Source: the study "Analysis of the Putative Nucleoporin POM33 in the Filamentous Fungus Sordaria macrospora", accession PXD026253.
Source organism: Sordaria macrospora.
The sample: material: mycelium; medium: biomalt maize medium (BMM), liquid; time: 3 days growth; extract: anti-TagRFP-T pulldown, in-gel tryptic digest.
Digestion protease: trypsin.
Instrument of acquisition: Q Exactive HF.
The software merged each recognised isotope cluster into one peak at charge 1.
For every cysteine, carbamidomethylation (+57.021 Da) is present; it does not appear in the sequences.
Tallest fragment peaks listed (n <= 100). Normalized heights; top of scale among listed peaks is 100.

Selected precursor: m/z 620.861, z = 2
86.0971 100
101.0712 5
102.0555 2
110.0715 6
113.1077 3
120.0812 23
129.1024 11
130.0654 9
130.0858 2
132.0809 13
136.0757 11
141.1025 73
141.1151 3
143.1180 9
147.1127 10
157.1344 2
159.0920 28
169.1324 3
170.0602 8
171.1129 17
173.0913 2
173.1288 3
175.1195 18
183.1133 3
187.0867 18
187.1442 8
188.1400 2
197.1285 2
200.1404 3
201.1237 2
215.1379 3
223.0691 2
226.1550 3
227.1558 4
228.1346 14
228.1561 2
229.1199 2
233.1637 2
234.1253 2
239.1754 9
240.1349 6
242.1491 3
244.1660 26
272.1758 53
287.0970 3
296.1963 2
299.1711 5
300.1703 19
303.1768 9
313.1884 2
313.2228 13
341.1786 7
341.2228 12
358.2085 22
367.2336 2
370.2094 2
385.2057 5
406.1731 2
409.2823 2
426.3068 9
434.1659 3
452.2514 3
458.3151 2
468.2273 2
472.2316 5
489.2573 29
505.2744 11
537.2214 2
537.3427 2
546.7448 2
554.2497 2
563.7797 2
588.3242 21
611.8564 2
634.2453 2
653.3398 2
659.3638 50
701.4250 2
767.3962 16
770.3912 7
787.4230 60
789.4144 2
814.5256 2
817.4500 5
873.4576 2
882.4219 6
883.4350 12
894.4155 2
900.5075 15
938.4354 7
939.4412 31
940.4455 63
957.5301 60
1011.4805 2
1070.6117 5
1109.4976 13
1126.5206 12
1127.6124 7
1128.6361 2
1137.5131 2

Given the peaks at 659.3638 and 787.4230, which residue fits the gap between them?
A gap of 128.0592 fits glutamine (Q), residue mass 128.0586.

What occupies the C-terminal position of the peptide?
Arginine, i.e. R.

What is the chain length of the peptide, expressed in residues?
The peptide is 11 residues long.

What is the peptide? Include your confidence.
LGLGLQAVWQR (near certain)

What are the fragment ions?
- 175.12: y1
- 303.18: y2
- 489.26: y3
- 588.32: y4
- 659.36: y5
- 787.42: y6
- 900.51: y7
- 957.53: y8
- 1070.61: y9
- 171.11: b2
- 341.22: b4
- 472.23: y3-17
- 770.39: y6-17
- 143.12: a2
- 313.22: a4
- 611.86: precursor-18(2+)
- 228.13: internal-GLG
- 242.15: internal-LQ
- 299.17: internal-GLQ
- 313.19: internal-LQA
- 370.21: internal-GLQA
- 86.10: imm. L/I
- 101.07: imm. Q
- 159.09: imm. W

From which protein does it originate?
Translocase of outer membrane 40 kDa subunit (SMACR_07561, A0A8S8ZZA0), residues 187 to 197.

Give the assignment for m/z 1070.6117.
m/z: 1070.6117 | Ion: y9 | Description: the last 9 residues (LGLQAVWQR), charge 1+